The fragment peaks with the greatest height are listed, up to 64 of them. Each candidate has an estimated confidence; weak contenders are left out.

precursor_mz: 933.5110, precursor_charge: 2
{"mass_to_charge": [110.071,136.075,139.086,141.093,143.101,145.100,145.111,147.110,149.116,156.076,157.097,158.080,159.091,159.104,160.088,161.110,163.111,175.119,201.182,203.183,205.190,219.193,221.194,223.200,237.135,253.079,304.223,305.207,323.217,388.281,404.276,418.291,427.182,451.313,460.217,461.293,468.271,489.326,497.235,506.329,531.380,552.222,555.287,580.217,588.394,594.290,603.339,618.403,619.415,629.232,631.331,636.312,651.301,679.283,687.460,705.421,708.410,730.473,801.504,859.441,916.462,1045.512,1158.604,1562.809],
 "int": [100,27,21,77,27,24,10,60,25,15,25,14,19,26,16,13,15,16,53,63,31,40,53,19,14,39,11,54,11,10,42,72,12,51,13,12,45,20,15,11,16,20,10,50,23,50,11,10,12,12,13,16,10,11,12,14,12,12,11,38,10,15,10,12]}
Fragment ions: 451.313 -> y1 +K(+304.21), 708.410 -> y3 +EQ, 468.271 -> b1 +(+304.21)-Y, 631.331 -> b2 +Y, 859.441 -> b4 +LD, 1045.512 -> b5 +W, 1158.604 -> b6 +I, 603.339 -> a2, 136.075 -> imm Y, 159.091 -> imm W, 305.207 -> tag ion
Best candidate: (+304.21)-YYLDWIEQK(+304.21)
Match probability: 75%

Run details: The sample derives from Penaeus vannamei. Experimental condition: material: hepatopancreas; treatment: white spot syndrome virus infection; time: 12 h post infection. Digestion protease: trypsin. Data were collected on Q Exactive HF.